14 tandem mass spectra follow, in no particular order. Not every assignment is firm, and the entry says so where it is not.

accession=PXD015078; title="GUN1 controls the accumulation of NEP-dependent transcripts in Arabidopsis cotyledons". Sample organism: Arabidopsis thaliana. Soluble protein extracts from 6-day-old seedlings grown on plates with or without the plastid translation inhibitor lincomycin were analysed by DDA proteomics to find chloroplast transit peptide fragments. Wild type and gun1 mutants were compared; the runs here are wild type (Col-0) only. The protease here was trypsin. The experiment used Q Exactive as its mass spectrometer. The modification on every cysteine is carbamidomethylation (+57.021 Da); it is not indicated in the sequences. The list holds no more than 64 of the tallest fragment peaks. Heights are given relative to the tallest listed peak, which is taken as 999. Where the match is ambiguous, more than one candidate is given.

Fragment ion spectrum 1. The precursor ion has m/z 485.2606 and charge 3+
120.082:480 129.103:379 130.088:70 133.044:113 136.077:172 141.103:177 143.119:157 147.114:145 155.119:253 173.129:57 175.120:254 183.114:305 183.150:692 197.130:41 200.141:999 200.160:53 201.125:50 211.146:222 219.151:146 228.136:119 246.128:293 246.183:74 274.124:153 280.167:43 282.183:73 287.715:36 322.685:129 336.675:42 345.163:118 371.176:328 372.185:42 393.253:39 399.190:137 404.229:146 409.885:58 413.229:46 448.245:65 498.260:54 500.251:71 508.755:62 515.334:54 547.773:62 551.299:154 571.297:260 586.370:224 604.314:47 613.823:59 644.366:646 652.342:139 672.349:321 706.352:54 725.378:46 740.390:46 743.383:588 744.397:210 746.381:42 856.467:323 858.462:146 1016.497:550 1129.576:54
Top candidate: NIPICIATGTHTR
Probability: 99%
Competing matches: nothing close
Precursor neutral mass: 1452.760 Da
Fragment matches: {"a2": 200.141, "y7": 743.383, "y9": 1016.497, "int. PIC": 371.176, "y8": 856.467, "y6": 672.349, "y5": 571.297, "y1": 175.120, "b2": 228.136, "int. CIA": 345.163, "imm(C(cam))": 133.044, "y9²⁺": 508.755, "y11²⁺": 613.823, "y10": 1129.576, "y3": 413.229, "y7-H2O": 725.378, "y6²⁺": 336.675}

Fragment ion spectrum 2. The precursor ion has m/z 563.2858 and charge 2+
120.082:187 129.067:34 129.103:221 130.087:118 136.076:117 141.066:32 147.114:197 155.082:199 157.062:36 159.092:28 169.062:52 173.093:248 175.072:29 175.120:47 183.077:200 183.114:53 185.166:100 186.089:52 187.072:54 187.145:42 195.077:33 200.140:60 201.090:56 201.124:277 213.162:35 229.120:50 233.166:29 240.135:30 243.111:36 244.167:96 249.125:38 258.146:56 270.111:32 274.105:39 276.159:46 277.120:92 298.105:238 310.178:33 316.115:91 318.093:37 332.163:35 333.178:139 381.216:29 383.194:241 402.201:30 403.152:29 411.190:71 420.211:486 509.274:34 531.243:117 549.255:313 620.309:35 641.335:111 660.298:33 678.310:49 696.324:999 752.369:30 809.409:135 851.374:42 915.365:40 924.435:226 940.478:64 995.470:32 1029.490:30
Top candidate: GQGLEPYAYK
Probability: 90%
Competing matches: nothing close
Precursor neutral mass: 1124.557 Da
Fragment matches: {"y1-H2O": 129.103, "y1": 147.114, "y1-NH3": 130.087, "imm(Y)": 136.076, "y5": 641.335, "y8": 940.478, "b2": 186.089, "b2-NH3": 169.062, "b3": 243.111, "y2": 310.178, "y6-H2O": 752.369, "y3": 381.216}

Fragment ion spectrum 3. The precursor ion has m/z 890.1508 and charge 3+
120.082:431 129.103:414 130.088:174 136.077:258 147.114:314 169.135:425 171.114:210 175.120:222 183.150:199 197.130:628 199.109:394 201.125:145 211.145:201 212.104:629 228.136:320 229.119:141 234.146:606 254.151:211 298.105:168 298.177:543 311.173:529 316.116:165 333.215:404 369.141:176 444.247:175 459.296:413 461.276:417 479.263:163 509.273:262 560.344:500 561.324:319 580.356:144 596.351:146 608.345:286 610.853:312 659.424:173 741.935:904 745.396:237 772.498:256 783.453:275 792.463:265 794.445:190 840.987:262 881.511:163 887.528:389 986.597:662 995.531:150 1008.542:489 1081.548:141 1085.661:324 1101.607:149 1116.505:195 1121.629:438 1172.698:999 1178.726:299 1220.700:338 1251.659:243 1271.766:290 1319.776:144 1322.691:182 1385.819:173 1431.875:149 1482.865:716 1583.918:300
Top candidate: EDAAIDALGAYFGPVPTPTPLIPSKK
Probability: 60%
Competing matches: nothing close
Precursor neutral mass: 2667.431 Da
Fragment matches: {"imm(F)": 120.082, "y1-H2O": 129.103, "y4": 459.296, "y1": 147.114, "y11": 1178.726, "imm(Y)": 136.077, "b4-H2O": 369.141, "y1-NH3": 130.088, "b3-H2O": 298.105, "b3": 316.116, "y14": 1431.875}

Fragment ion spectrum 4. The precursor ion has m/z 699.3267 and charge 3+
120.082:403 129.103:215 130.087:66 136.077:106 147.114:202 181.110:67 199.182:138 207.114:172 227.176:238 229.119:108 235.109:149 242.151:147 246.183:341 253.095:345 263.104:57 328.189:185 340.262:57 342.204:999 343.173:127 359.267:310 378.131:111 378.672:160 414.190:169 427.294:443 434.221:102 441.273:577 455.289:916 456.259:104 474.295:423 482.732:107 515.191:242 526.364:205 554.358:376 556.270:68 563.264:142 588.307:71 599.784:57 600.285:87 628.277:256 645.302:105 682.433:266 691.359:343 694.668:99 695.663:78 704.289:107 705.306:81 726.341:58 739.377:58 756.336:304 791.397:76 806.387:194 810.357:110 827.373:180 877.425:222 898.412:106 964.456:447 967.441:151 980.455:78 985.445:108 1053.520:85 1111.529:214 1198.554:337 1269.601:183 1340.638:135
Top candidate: HDFDLQAASFSADKEQMR
Probability: 99%
Competing matches: nothing close
Precursor neutral mass: 2094.958 Da
Fragment matches: {"y8": 964.456, "imm(F)": 120.082, "b2": 253.095, "y5": 691.359, "y10": 1198.554, "b6": 756.336, "b5": 628.277, "b4": 515.191, "y7": 877.425, "y9": 1111.529, "y6": 806.387, "y11": 1269.601, "b7": 827.373, "b7²⁺": 414.190, "b6²⁺": 378.672, "b9-H2O": 967.441, "y4": 563.264, "y12": 1340.638, "int. DFD": 378.131, "b9": 985.445, "y8²⁺": 482.732, "b8": 898.412, "y3": 434.221, "a5": 600.285, "y14²⁺": 791.397, "y9²⁺": 556.270, "y13-NH3²⁺": 726.341, "y10²⁺": 599.784}

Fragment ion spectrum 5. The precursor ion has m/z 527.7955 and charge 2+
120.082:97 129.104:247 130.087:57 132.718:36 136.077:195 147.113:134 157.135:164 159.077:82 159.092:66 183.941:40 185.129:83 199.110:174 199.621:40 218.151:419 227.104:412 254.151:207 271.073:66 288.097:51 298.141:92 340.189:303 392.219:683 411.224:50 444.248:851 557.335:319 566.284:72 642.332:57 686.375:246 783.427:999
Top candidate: ASLPELPEAK
Probability: 99%
Competing matches: nothing close
Precursor neutral mass: 1053.576 Da
Fragment matches: {"y7": 783.427, "y4": 444.248, "y7²⁺": 392.219, "y2": 218.151, "int. PE": 227.104, "y5": 557.335, "int. LPE": 340.189, "y1-H2O": 129.104, "y6": 686.375, "b3-H2O": 254.151, "int. PE-CO": 199.110, "y1": 147.113, "int. PEA": 298.141, "b2": 159.077, "int. PELPE": 566.284, "y1-NH3": 130.087, "int. LPEA": 411.224}

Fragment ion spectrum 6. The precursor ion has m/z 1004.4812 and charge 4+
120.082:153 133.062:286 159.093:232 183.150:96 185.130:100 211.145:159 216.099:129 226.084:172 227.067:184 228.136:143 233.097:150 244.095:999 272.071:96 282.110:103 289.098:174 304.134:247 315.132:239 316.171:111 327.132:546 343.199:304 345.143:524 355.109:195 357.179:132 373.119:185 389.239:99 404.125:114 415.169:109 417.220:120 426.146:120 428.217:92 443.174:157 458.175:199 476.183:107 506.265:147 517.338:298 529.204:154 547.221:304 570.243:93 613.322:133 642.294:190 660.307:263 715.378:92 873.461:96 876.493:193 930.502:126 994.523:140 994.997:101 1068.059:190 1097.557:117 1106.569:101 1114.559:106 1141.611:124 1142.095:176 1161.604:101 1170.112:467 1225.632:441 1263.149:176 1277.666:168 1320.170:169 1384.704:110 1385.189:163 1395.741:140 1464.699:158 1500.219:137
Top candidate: DQTMALINEACENWGFFEIVNHGLPHDLMDKIEK
Probability: 99%
Competing matches: nothing close
Precursor neutral mass: 4013.896 Da
Fragment matches: {"b2": 244.095, "b3-H2O": 327.132, "b3": 345.143, "y20²⁺": 1170.112, "y10": 1225.632, "b5": 547.221, "y4": 517.338, "b6": 660.307, "int. TMA": 304.134, "int. NEA": 315.132, "imm(W)": 159.093, "b4-H2O": 458.175, "y7": 876.493, "b6-H2O": 642.294, "y18²⁺": 1068.059, "b2-NH3": 227.067, "y21²⁺": 1263.149, "b2-H2O": 226.084, "y22²⁺": 1320.170, "int. LP": 211.145, "y24²⁺": 1464.699, "imm(F)": 120.082, "int. TM": 233.097, "int. IN": 228.136, "y12": 1395.741, "y17²⁺": 994.523, "y25²⁺": 1500.219, "y10²⁺": 613.322, "int. INE": 357.179, "a2": 216.099, "int. TMAL": 417.220, "int. CEN": 404.125, "int. MAL": 316.171, "y23²⁺": 1384.704, "b4": 476.183, "y20-NH3²⁺": 1161.604, "int. AL": 185.130, "y3": 389.239, "y15²⁺": 873.461, "int. LP-CO": 183.150, "int. INEA": 428.217}

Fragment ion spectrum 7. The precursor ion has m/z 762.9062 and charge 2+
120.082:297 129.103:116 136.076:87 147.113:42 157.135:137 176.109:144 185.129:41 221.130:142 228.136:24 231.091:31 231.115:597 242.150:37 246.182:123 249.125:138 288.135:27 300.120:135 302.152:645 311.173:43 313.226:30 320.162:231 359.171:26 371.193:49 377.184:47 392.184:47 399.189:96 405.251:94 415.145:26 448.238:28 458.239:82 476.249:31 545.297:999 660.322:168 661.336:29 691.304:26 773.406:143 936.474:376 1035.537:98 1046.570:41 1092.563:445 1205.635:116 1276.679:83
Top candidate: FTAIGVYLDPSDVK
Probability: 99%
Competing matches: nothing close
Precursor neutral mass: 1523.798 Da
Fragment matches: {"y5": 545.297, "b3-H2O": 302.152, "b2-H2O": 231.115, "y10": 1092.563, "y8": 936.474, "imm(F)": 120.082, "b3": 320.162, "y6": 660.322, "y7": 773.406, "a2": 221.130, "b2": 249.125, "int. AI-CO": 157.135, "int. DPS": 300.120, "y2": 246.182, "y1-H2O": 129.103, "y11": 1205.635, "y9": 1035.537, "int. PSDV": 399.189, "imm(Y)": 136.076, "y12": 1276.679, "int. YLD": 392.184, "y1": 147.113, "int. AI": 185.129, "int. AIG": 242.150, "y4": 448.238, "int. DPSD": 415.145}

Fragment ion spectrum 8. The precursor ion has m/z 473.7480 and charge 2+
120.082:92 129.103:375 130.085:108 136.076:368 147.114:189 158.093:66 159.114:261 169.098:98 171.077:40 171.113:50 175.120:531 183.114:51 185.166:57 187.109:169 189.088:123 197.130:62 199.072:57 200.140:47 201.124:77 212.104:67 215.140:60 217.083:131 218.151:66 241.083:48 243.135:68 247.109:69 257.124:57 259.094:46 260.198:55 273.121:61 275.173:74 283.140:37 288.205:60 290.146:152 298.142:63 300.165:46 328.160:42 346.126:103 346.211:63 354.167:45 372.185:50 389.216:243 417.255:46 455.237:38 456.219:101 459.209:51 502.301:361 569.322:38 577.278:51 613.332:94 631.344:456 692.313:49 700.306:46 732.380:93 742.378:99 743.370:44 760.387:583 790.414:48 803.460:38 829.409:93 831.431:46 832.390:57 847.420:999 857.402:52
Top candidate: VSEELVDR
Probability: 99%
Competing matches: nothing close
Precursor neutral mass: 945.481 Da
Fragment matches: {"y7": 847.420, "y6": 760.387, "y1": 175.120, "y5": 631.344, "y4": 502.301, "a2": 159.114, "y3": 389.216, "b2": 187.109, "y2": 290.146, "int. SE": 217.083, "int. SE-CO": 189.088, "int. SEE": 346.126, "y6-H2O": 742.378, "b2-H2O": 169.098, "y5-H2O": 613.332, "y7-H2O": 829.409, "int. EL": 243.135, "y1-NH3": 158.093, "b3-H2O": 298.142, "y2-NH3": 273.121, "int. EL-CO": 215.140, "int. SE-H2O": 199.072, "int. SEEL": 459.209, "int. EE-H2O": 241.083, "int. EE": 259.094}

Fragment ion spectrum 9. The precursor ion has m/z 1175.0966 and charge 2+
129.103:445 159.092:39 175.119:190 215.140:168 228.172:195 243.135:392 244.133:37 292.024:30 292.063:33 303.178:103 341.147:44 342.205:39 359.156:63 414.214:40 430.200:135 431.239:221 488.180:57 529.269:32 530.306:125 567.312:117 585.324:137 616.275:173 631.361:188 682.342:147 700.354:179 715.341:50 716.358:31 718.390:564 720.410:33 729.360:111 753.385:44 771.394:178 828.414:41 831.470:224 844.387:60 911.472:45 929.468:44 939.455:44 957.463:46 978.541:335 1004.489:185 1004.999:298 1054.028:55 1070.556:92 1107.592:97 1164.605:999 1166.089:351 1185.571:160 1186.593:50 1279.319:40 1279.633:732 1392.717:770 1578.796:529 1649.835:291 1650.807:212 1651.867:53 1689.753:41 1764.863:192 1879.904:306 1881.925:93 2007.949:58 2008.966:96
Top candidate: ELVKDDAWLDGEFISTVQQR
Probability: 99%
Competing matches: nothing close
Precursor neutral mass: 2348.179 Da
Fragment matches: {"y10": 1164.605, "y12": 1392.717, "y11": 1279.633, "y6": 718.390, "y13": 1578.796, "b2": 243.135, "p-H2O²⁺": 1166.089, "y8": 978.541, "y16": 1879.904, "y17²⁺+i": 1004.999, "y14": 1649.835, "y7": 831.470, "y3": 431.239, "int. VK": 228.172, "y15": 1764.863, "y1": 175.119, "y5": 631.361, "y17²⁺": 1004.489, "b6": 700.354, "b7": 771.394, "a2": 215.140, "b10": 1185.571, "b6-H2O": 682.342, "b5": 585.324, "y4": 530.306, "b5-H2O": 567.312, "y2": 303.178, "y9": 1107.592, "b9": 1070.556, "int. KDD": 359.156, "int. DDAW": 488.180, "y18²⁺": 1054.028, "b8": 957.463, "b8-H2O": 939.455, "b7-H2O": 753.385, "y3-NH3": 414.214, "imm(W)": 159.092, "b3": 342.205}

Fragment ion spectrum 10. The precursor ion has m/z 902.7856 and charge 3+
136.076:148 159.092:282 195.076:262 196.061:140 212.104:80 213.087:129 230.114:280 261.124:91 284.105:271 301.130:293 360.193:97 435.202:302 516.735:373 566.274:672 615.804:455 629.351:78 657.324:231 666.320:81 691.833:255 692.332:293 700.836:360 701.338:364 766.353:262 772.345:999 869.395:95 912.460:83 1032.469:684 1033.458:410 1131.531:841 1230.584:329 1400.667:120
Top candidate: RPASNMDPYVVTSMIAETTLLWNP
Probability: 90%
Competing matches: nothing close
Precursor neutral mass: 2705.335 Da
Fragment matches: {"b7": 772.345, "b10": 1131.531, "b9": 1032.469, "b10²⁺": 566.274, "b11²⁺": 615.804, "b9²⁺": 516.735, "b13-NH3²⁺": 701.338, "b13-H2O²⁺": 700.836, "b11": 1230.584, "b8²⁺": 435.202, "int. WN": 301.130, "imm(W)": 159.092, "y2": 230.114, "b14-H2O²⁺": 766.353, "b6": 657.324, "imm(Y)": 136.076, "y2-NH3": 213.087, "b13-H2O": 1400.667, "int. PYV": 360.193, "b8": 869.395, "int. PY": 261.124, "b12²⁺": 666.320, "y2-H2O": 212.104}

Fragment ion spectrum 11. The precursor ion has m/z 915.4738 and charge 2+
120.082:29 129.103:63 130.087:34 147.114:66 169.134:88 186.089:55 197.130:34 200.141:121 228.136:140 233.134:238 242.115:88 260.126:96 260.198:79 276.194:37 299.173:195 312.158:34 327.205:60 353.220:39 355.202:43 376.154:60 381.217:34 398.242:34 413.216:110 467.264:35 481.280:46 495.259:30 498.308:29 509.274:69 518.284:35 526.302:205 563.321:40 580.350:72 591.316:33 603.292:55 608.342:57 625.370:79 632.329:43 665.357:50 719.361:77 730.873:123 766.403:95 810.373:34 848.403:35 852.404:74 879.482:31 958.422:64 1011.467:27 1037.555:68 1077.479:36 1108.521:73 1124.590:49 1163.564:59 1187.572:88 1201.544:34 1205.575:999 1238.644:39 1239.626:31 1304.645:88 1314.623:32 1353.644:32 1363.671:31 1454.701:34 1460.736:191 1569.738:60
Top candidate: NIANLVPPYESGPTETK
Probability: 99%
Competing matches: nothing close
Precursor neutral mass: 1828.933 Da
Fragment matches: {"y11": 1205.575, "b5": 526.302, "b3": 299.173, "b2": 228.136, "a2": 200.141, "b4": 413.216, "y11-H2O": 1187.572, "y12": 1304.645, "int. SGP": 242.115, "int. VP-CO": 169.134, "b6": 625.370, "y7": 719.361, "y10": 1108.521, "b5-NH3": 509.274, "y1": 147.114, "y1-H2O": 129.103, "int. NLV": 327.205, "b6-NH3": 608.342, "int. AN": 186.089, "y11²⁺": 603.292, "y6": 632.329, "y8": 848.403, "y1-NH3": 130.087, "int. ANLV": 398.242, "int. VP": 197.130, "a5": 498.308, "y9": 1011.467}

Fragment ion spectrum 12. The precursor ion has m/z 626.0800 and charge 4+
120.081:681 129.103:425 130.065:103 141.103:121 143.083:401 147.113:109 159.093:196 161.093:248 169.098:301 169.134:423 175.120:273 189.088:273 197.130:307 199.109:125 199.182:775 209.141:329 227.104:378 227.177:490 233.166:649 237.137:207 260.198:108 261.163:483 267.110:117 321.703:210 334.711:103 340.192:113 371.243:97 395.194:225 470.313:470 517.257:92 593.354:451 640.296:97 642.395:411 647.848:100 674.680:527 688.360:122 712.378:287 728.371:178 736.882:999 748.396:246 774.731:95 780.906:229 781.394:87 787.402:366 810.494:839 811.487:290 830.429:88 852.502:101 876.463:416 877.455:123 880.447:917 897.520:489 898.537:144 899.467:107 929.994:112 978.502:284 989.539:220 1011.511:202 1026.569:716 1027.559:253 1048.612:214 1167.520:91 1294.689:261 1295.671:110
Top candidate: LFVGEPVWTPYNRPHDHLPAR
Probability: 90%
Competing matches: nothing close
Precursor neutral mass: 2500.291 Da
Fragment matches: {"y12²⁺": 736.882, "y14²⁺": 880.447, "imm(F)": 120.081, "a2": 233.166, "b2": 261.163, "y5": 593.354, "y13²⁺": 787.402, "y16²⁺": 978.502, "y1": 175.120, "b9-H2O": 1011.511, "imm(W)": 159.093, "y12-NH3²⁺": 728.371, "y11²⁺": 688.360, "y15²⁺": 929.994}

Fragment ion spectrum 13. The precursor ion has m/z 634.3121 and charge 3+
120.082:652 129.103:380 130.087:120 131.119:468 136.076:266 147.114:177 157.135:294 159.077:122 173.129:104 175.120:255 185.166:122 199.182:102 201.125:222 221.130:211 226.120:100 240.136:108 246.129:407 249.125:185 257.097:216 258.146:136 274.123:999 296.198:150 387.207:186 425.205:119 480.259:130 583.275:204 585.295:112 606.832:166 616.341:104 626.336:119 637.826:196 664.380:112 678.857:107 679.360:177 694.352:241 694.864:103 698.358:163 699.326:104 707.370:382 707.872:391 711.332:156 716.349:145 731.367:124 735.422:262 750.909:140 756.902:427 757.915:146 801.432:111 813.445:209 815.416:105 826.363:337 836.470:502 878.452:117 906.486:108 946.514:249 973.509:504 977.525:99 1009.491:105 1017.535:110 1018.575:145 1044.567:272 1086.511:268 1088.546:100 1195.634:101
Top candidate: EKVNNMVLFDQGTYDK
Probability: 99%
Competing matches: nothing close
Precursor neutral mass: 1899.914 Da
Fragment matches: {"imm(F)": 120.082, "y1-H2O": 129.103, "y7": 826.363, "y9": 1086.511, "imm(Y)": 136.076, "y5": 583.275, "y1": 147.114, "y6": 711.332, "b6": 716.349, "b2": 258.146, "y1-NH3": 130.087, "y3": 425.205, "b5": 585.295, "b2-H2O": 240.136, "b7": 815.416, "b6-NH3": 699.326}

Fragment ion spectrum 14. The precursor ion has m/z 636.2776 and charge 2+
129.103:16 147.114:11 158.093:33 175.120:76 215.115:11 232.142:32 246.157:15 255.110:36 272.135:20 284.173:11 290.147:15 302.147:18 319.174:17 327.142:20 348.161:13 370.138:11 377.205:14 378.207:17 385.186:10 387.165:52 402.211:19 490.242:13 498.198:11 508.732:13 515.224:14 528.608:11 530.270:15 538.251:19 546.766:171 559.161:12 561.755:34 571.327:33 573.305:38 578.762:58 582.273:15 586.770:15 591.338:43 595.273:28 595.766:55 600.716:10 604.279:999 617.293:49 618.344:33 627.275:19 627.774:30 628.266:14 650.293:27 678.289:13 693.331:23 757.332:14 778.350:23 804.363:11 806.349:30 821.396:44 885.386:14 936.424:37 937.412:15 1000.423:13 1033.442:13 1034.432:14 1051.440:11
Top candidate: DRDQYQM[Oxidation]SGR
Probability: 99%
Competing matches: nothing close
Precursor neutral mass: 1270.541 Da
Fragment matches: {"p-CH4SO²⁺": 604.279, "y9-CH4SO²⁺": 546.766, "y1": 175.120, "y9²⁺": 578.762, "b3": 387.165, "y7-CH4SO": 821.396, "y8-CH4SO": 936.424, "b2-NH3": 255.110, "y1-NH3": 158.093, "y2": 232.142, "b6": 806.349, "a5": 650.293, "a6": 778.350, "y6-CH4SO": 693.331, "b2": 272.135, "p-H2O²⁺": 627.275, "y4-CH4SO": 402.211, "y3-NH3": 302.147, "y3": 319.174, "y5-CH4SO": 530.270, "y6": 757.332, "b4": 515.224, "y7": 885.386, "b9-CH4SO": 1033.442, "y8": 1000.423, "b5": 678.289, "b3-NH3": 370.138, "b4-NH3": 498.198, "y2-NH3": 215.115}